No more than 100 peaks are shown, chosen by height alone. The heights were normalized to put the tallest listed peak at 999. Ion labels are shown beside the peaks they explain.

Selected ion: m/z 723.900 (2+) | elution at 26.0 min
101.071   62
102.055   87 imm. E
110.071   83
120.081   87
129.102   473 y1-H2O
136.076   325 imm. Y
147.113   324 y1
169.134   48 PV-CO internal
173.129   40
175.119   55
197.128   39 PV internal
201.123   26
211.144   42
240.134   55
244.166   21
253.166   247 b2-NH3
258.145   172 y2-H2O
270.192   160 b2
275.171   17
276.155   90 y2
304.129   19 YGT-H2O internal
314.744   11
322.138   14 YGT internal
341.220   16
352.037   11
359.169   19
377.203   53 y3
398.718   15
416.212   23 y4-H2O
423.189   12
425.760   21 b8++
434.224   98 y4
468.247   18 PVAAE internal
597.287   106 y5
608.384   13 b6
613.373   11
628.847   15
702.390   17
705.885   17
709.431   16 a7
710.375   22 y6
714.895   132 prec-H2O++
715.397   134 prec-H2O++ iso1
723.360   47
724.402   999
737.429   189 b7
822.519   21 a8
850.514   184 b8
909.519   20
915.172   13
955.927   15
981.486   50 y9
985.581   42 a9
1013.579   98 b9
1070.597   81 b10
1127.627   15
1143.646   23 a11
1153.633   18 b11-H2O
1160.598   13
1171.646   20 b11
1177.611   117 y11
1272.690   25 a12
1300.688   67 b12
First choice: LRPVAAEIYGTEK
Estimated probability: 99%
Modified residues: none; Molecular formula: C65H107N17O20; Monoisotopic mass: 1445.7878 Da; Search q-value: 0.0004; Order not fixed by the main ion series: L1-R2, P3-V4

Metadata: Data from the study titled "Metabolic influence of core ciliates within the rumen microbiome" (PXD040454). organism=Capra hircus. Cleavage enzyme: trypsin. Tandem mass spectra were obtained on Q Exactive HF.